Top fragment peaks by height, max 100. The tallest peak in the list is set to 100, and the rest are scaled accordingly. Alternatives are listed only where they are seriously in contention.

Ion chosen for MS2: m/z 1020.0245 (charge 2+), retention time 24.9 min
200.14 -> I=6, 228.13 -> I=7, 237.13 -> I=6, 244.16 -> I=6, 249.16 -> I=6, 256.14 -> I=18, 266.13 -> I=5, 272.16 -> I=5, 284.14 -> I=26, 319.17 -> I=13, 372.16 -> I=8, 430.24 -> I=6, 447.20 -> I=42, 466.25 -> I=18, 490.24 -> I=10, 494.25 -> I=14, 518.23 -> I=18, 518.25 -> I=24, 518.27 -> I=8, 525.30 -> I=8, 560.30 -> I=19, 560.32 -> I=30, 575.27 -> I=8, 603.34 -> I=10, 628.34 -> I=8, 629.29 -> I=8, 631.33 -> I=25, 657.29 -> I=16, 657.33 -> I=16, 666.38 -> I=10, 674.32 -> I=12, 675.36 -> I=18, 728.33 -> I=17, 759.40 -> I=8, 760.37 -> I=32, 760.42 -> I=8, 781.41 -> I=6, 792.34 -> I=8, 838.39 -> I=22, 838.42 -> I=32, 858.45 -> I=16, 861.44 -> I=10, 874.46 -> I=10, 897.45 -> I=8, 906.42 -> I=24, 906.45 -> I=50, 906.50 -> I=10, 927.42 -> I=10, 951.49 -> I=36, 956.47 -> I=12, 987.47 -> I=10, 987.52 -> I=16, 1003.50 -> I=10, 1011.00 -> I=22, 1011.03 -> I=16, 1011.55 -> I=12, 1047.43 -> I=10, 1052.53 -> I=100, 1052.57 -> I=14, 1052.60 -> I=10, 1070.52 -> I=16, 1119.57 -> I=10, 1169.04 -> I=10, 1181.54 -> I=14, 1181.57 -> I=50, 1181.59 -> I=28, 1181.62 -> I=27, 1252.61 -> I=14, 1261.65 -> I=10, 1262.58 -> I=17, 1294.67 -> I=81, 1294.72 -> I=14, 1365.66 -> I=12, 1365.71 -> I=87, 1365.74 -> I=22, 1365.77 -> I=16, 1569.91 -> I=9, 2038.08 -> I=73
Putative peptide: QVPWYALETLYDLQSGR
Match confidence: good
Alternatives: QVPWYAIETLYDLQSGR, speculative
Mass alone cannot separate the I and L versions.
Elemental formula: C94H139N23O28 | Mass error: +9.0 ppm | Explained intensity: 45% | Cleavages seen: 9 of 16 | Neutral mass: 2038.034 Da | Stretches of unproven order: Q1-V2, P3-Y5, Y11-D12, L13-Q14, S15-R17
Peak identities, taking the likeliest candidate:
a_2: 200.14
b_2: 228.13
y_3: 319.17
internal-PWY: 447.20
y_5: 560.32
y_6-H2O: 657.33
b_5: 674.32
b_6-NH3: 728.33
internal-PWYALE: 760.37
y_7: 838.39
b_7: 858.45
y_15-H2O++: 897.45
y_15++: 906.45
y_8: 951.49
parent-H2O++: 1011.00
y_9: 1052.53
b_9-H2O: 1070.52
y_10: 1181.57
y_11: 1294.67
y_12: 1365.71

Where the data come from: The proteins were cleaved with trypsin. Spectra were acquired on Q Exactive HF.